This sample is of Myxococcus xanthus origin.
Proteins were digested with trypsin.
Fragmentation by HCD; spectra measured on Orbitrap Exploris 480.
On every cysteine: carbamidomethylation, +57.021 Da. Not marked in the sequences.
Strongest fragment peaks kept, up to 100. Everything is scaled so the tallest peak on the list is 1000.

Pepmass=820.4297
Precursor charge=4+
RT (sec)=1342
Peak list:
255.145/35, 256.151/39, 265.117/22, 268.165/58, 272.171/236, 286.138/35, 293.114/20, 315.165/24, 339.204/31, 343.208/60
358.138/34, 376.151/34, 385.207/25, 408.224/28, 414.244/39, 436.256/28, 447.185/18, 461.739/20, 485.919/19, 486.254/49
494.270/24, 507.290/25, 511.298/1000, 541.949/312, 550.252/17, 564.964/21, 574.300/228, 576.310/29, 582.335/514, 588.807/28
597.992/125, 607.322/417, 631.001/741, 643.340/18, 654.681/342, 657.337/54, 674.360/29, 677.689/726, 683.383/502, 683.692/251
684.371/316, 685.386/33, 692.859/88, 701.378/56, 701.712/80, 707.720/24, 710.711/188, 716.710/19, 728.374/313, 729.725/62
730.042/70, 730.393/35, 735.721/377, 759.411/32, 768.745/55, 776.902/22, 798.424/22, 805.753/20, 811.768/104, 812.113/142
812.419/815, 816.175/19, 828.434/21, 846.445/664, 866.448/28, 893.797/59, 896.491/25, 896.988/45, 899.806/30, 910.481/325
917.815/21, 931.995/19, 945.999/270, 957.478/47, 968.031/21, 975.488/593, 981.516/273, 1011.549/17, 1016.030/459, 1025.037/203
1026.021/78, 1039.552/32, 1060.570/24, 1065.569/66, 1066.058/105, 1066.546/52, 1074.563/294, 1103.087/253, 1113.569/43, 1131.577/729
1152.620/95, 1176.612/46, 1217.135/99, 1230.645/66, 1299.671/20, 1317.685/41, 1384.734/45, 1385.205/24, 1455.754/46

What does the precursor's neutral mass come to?
Evaluating 4 × (m/z − 1.00728) gives 3277.690 Da.

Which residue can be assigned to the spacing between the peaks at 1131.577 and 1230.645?
A gap of 99.068 fits valine (V), residue mass 99.068.

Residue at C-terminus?
R, that is, arginine.

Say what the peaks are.
y2+ 272.17
y3+ 343.21
y4+ 414.24
y5+ 511.30
y5++ 256.15
y6+ 582.34
y7+ 683.38
y8+ 846.45
y9+ 975.49
y10+ 1074.56
y11+ 1131.58
y12+ 1230.65
y13+ 1317.69
y17++ 828.43
b10+ 1039.55
b11+ 1176.61
b11++ 588.81
b12++ 657.34
b13++ 692.86
b14+ 1455.75
b14++ 728.37
b14+++ 485.92
b15++ 776.90
b16++ 812.42
b16+++ 541.95
b17+++ 574.30
b18++ 910.48
b18+++ 607.32
b19++ 946.00
b19+++ 631.00
b20++ 981.52
b20+++ 654.68
b21++ 1025.04
b21+++ 683.69
b22+++ 716.71
b23++ 1103.09
b23+++ 735.72
b24++ 1152.62
b24+++ 768.75
b25++ 1217.14
y2-NH3+ 255.15
y5-NH3+ 494.27
y9-H2O+ 957.48
y11-H2O+ 1113.57
y13-H2O+ 1299.67
b9-H2O++ 461.74
b21-H2O++ 1016.03
b22-H2O++ 1065.57
b22-NH3++ 1066.06
p-NH3++++ 816.18
int(YT) 265.12
int(APV) 268.17
int(GVE) 286.14
int(EY) 293.11
int(ASVG) 315.17
int(APVA) 339.20
int(VGVE) 385.21
int(PAPVA) 436.26
int(PAPVAA) 507.29

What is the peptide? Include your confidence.
RGQGPETTIVHHAAPAPVAASVGVEYTAPAAPR - firm, 99%

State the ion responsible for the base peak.
Ion: y5+. m/z: 511.298. Corresponds to the last 5 residues (PAAPR), charge 1+.